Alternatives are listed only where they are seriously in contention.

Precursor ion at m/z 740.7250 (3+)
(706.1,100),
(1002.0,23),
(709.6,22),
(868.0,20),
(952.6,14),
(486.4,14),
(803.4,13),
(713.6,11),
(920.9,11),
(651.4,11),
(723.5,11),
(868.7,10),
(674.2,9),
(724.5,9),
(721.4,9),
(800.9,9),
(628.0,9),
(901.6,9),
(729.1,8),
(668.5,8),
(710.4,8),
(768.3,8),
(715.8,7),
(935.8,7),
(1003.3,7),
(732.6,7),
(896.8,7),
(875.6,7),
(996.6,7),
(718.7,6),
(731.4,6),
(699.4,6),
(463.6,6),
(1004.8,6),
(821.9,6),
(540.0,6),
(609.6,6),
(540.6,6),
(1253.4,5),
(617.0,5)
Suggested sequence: LVAAPLFELYDNAPGYGPIIS (prob. 60%)
Observed mass: 2219.153 Da
Fragment assignments:
m/z 486.4: y(5)
m/z 617.0: b(11)++
m/z 674.2: b(12)++
m/z 706.1: y(7)
m/z 709.6: b(13)++
m/z 803.4: y(8)
m/z 868.0: b(16)++

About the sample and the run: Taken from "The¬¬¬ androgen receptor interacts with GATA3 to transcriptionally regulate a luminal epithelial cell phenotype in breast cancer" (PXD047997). Derived from Homo sapiens. Experimental condition: material: breast cancer cell line chromatin; extract: chromatin immunoprecipitation (RIME). The peptides come from proteins digested with trypsin. Recorded with CID fragmentation (instrument: LTQ Orbitrap Velos). Fragments were measured at unit resolution, so match them within 0.5 m/z.